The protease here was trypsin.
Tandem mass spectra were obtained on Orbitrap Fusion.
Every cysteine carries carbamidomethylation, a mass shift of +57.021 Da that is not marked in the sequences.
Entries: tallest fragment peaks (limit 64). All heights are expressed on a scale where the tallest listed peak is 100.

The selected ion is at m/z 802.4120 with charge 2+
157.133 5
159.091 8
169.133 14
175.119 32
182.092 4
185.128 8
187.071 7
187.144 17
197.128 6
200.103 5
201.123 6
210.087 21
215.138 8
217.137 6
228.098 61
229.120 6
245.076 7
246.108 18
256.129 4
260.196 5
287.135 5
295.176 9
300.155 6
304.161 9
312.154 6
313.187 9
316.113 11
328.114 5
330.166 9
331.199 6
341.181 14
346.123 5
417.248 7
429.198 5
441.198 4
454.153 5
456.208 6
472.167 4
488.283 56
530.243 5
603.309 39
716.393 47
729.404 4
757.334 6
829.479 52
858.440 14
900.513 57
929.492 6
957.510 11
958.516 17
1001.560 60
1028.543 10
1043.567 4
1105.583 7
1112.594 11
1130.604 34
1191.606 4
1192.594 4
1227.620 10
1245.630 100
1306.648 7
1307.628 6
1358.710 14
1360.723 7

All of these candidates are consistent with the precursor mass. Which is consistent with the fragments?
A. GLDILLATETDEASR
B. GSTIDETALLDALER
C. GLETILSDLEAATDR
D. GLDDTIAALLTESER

GSTIDETALLDALER, option B.

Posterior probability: 0.99
Fragment matches: 1245.630 is y11; 228.098 is b3-H2O; 1001.560 is y9; 900.513 is y8; 488.283 is y4; 829.479 is y7; 716.393 is y6; 603.309 is y5; 1130.604 is y10; 175.119 is y1; 246.108 is b3; 187.144 is internal-TI-CO; 1358.710 is y12; 341.181 is b4-H2O; 1112.594 is y10-H2O; 1227.620 is y11-H2O; 330.166 is internal-TID; 304.161 is y2; 185.128 is internal-AL; 215.138 is internal-TI; 417.248 is y3; 245.076 is internal-DE; 300.155 is internal-LDA; 229.120 is internal-ID; 312.154 is internal-TID-H2O; 757.334 is b8-H2O; 456.208 is b5-H2O; 197.128 is internal-TI-H2O; 201.123 is internal-ID-CO; 328.114 is internal-DET-H2O; 157.133 is internal-AL-CO; 346.123 is internal-DET; 287.135 is y2-NH3
Likely co-fragmented peptide: DAEIMLAEGTPLWR (2+, m/z 801.40): 187.071 is b2; 316.113 is b3; 429.198 is b4; 729.404 is y6; 858.440 is y7